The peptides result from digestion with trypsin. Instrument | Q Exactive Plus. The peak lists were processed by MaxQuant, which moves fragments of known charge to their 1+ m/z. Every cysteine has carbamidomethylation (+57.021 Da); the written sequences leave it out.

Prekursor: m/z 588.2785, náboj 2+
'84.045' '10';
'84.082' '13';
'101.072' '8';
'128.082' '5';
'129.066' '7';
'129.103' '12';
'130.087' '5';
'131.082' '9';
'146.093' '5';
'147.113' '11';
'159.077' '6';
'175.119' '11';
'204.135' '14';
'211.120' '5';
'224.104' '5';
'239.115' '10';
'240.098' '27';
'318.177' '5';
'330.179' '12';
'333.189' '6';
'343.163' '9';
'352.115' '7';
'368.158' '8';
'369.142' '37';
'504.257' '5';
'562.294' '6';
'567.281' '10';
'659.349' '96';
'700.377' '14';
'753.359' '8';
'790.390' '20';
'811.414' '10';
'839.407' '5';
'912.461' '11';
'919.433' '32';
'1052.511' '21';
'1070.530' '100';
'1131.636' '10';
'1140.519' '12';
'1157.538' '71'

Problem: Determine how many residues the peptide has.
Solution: Peptide length = 10 residues.

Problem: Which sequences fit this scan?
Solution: QQEMPTQTGR, near certain

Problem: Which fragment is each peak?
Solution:
- y6, 659.349
- b3-17, 369.142
- y8, 919.433
- b2-17, 240.098
- y7, 790.390
- y6(2+), 330.179
- y1, 175.119
- b2-18, 239.115
- imm. E-18, 84.045
- internal TG-28, 131.082
- a1, 101.072
- b3-18, 368.158
- y5, 562.294
- internal TG, 159.077
- y3, 333.189

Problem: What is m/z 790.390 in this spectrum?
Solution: The signal at m/z 790.390 corresponds to y7, namely the last 7 residues (MPTQTGR), charge 1+.

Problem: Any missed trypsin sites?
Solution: Zero.

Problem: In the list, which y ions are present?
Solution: y1, y3, y5, y6, y7 and y8.

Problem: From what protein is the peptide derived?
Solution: D-aminoacyl-tRNA deacylase (dtd, A0A7H8UB69), residues 115 to 124.